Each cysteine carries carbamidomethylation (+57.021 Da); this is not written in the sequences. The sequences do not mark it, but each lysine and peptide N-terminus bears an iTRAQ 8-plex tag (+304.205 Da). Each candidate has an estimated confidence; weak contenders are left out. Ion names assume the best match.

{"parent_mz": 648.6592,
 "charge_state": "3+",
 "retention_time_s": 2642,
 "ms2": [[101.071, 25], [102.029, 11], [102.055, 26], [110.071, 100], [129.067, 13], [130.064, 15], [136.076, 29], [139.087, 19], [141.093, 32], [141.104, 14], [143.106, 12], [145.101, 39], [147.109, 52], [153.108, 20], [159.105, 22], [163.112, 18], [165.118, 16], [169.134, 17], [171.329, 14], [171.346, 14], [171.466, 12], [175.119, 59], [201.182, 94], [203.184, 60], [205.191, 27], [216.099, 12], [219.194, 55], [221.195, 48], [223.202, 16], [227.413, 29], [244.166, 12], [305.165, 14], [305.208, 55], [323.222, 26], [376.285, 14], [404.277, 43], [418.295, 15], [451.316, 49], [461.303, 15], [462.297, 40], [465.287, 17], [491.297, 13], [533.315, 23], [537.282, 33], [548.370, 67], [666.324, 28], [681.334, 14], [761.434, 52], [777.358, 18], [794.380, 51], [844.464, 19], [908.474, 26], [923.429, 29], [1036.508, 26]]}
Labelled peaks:
101.071 → imm Q
102.055 → imm E
175.119 → y_1
305.165 → y_2-NH3
376.285 → a_1
404.277 → b_1
533.315 → b_2
537.282 → y_4
666.324 → y_5
761.434 → b_4
777.358 → y_6-NH3
794.380 → y_6
908.474 → b_5
923.429 → y_7
1036.508 → y_8
Interpretation: VEDLM(ox)LEQESQFR
Match confidence: 0.99
Intensity explained: 29% | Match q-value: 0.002 | Neutral mass: 1942.956 Da | Order taken from the database: D3-L4, S10-F12

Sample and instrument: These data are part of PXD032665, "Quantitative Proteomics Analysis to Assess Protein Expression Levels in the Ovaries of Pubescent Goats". The sample was sourced from Capra hircus. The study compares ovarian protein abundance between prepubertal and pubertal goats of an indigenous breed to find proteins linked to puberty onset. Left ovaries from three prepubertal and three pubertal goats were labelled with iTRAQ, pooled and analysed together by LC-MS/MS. The sample: strain: Anhui white goat; material: ovary; itraq mix: prepubertal and pubertal ovaries. The proteins had been digested by trypsin. The data come from Q Exactive HF.